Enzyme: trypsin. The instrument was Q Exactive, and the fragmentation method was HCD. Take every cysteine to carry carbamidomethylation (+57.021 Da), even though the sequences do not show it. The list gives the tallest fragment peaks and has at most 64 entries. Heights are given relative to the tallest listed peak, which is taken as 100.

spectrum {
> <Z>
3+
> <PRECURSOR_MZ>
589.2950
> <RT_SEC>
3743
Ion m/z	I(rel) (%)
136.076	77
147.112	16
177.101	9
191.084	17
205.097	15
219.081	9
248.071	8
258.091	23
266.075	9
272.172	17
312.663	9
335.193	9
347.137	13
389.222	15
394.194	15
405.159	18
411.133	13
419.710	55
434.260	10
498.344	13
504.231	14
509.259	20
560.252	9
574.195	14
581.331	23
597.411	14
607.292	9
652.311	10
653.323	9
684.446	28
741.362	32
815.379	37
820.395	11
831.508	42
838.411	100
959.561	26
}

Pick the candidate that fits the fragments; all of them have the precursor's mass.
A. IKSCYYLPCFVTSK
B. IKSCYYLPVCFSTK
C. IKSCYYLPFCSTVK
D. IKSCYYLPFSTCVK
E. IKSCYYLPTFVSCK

A, that is, IKSCYYLPCFVTSK. b and y ions that find a matching peak: 9 for A, 7 for B, 7 for C, 6 for D and 6 for E.

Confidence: high, 99%
Peaks accounted for:
147.112	y1
335.193	y3
434.260	y4
581.331	y5
741.362	y6
838.411	y7
419.710	y7^2+
652.311	b5
815.379	b6
820.395	y7-18
248.071	internal SC
258.091	internal PC
405.159	internal PCF
411.133	internal SCY
504.231	internal PCFV
574.195	internal SCYY
136.076	imm. Y